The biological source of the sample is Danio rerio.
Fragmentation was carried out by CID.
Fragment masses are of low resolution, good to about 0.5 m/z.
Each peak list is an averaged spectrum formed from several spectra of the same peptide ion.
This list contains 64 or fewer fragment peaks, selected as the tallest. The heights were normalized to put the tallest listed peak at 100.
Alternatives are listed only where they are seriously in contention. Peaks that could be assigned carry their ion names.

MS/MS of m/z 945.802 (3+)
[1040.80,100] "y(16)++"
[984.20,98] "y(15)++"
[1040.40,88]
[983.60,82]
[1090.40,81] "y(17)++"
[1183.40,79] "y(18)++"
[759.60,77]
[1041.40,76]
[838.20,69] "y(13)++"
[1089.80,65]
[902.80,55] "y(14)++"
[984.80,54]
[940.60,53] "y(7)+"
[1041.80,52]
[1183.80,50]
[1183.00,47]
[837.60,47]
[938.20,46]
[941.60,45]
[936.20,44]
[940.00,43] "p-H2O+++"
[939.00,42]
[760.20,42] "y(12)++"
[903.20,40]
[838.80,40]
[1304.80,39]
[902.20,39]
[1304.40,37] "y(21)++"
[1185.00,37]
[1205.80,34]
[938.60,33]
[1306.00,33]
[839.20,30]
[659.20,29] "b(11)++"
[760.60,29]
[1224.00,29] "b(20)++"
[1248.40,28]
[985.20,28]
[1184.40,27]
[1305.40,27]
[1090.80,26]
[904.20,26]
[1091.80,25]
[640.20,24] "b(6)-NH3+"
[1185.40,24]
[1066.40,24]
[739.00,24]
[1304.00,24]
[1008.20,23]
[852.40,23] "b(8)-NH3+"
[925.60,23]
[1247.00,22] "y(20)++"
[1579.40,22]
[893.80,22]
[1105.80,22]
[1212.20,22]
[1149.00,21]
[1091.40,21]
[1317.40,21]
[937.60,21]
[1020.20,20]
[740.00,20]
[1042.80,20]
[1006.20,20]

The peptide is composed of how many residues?
23 amino acid residues.

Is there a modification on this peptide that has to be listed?
Yes. Modification(s): oxidation on M15.

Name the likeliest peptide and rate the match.
VENGAWVLYERPNYM(+15.99)GFQYILTR, very strong, 99%

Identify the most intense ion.
At m/z 1040.80 the ion is y(16)++, which denotes the last 16 residues (LYERPNYMGFQYILTR), charge 2+.